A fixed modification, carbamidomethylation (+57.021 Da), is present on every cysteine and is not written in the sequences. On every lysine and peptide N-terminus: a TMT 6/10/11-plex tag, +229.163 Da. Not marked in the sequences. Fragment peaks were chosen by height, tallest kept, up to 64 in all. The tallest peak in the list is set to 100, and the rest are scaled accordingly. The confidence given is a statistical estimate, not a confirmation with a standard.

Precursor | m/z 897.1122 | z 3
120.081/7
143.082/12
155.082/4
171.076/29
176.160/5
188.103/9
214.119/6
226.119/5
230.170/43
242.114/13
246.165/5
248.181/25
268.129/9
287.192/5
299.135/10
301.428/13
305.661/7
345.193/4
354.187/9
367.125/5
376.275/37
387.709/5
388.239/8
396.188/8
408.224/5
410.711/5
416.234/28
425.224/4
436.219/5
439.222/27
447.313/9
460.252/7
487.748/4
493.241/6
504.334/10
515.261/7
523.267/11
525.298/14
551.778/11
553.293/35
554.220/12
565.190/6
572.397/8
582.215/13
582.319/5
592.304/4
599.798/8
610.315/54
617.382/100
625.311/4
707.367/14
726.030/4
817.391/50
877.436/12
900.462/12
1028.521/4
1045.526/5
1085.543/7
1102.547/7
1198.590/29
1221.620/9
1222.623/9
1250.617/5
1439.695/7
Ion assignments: 376.275: y(1)+, 447.313: y(2)+, 504.334: y(3)+, 617.382: y(4)+, 287.192: b(1)+, 416.234: b(2)+, 553.293: b(3)+, 610.315: b(4)+, 305.661: b(4)++, 707.367: b(5)+, 354.187: b(5)++, 410.711: b(6)++, 877.436: b(7)+, 439.222: b(7)++, 487.748: b(8)++, 1045.526: b(9)+, 523.267: b(9)++, 1102.547: b(10)+, 551.778: b(10)++, 625.311: b(11)++, 900.462: y(7)-NH3+, 1028.521: y(8)-NH3+, 1085.543: y(9)-NH3+, 1198.590: y(10)-NH3+, 599.798: y(10)-NH3++, 592.304: b(4)-H2O+, 388.239: a(2)+, 525.298: a(3)+, 582.319: a(4)+, 143.082: internal P[Oxidation]G-CO, 155.082: internal GP, 171.076: internal P[Oxidation]G, 226.119: internal GPA, 242.114: internal GAP[Oxidation], 268.129: internal GPP[Oxidation], 299.135: internal P[Oxidation]GQ, 396.188: internal P[Oxidation]GPAG, 436.219: internal PP[Oxidation]GPA, 493.241: internal PP[Oxidation]GPAG, 120.081: F immonium, 230.170: intact tag
Sequence: GEHGPP[Oxidation]GPAGFPGAP[Oxidation]GQNGEP[Oxidation]GAK, outside chance, 25%; or GEHGPP[Oxidation]GPAGFP[Oxidation]GAPGQNGEP[Oxidation]GAK, outside chance, 10%

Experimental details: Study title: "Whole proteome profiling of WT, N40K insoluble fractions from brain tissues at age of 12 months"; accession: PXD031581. Species sampled: Mus musculus. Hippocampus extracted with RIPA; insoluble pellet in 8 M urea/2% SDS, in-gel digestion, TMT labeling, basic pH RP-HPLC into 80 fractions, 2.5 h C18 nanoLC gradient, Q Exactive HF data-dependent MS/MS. Sample details: run type: fraction series; material: hippocampus; time: 12 months of age; extract: RIPA-insoluble fraction (8 M urea, 2% SDS); tmt mix: wild type and N40K transgenic; fraction: 30. The sample was digested using trypsin. Fragmentation: HCD; instrument: Q Exactive HF.